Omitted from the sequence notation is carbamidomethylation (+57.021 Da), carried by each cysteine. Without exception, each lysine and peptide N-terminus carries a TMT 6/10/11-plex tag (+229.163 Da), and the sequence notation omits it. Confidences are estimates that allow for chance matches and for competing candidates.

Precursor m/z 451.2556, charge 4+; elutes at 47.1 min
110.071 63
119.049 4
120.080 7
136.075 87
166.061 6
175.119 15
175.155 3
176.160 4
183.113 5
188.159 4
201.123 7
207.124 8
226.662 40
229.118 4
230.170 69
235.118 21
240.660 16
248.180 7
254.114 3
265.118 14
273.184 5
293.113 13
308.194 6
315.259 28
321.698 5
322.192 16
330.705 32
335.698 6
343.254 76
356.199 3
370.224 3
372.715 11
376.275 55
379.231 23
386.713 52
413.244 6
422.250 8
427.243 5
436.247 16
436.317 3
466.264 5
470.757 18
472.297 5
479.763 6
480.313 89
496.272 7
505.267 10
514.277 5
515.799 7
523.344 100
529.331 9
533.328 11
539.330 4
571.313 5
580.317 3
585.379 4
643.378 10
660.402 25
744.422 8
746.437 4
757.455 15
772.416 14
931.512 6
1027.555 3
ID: LHYEVSSPHFK
Certainty: 0.99
Modifications: only the fixed ones; Molecular formula: C79[13C]8H130N18[15N]2O21; Precursor error: +0.2 ppm; Matched intensity: 82%; Cleavages seen: 10 of 10; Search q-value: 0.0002; Neutral mass: 1800.993 Da; Order not fixed by the main ion series: none
Fragment matches: imm. H at 110.071, imm. F at 120.080, imm. Y at 136.075, int(EV-CO) at 201.123, int(PH-CO) at 207.124, int(EV) at 229.118, whole tag at 230.170, int(PH) at 235.118, b2 2+ at 240.660, int(YE-CO) at 265.118, int(YE) at 293.113, a1 at 315.259, b3 2+ at 322.192, y3 2+ at 330.705, b1 at 343.254, y1 at 376.275, y4 2+ at 379.231, b4 2+ at 386.713, b5-H2O 2+ at 427.243, b5 2+ at 436.247, y6 2+ at 466.264, b6-H2O 2+ at 470.757, b6 2+ at 479.763, b2 at 480.313, b7-H2O 2+ at 514.277, y7 2+ at 515.799, y2 at 523.344, y8-H2O 2+ at 571.313, y8 2+ at 580.317, b3 at 643.378, y3 at 660.402, a4 at 744.422, y4 at 757.455, b4 at 772.416, y6 at 931.512

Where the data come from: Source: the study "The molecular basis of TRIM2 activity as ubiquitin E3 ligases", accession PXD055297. The study covers Homo sapiens and Mus musculus. Sample conditions: method: TMT isobaric labelling, high pH reversed-phase fractionation, nanoLC-MS/MS DDA; fraction: fraction 3. Enzyme used for proteolysis: trypsin. Fragmentation type: HCD.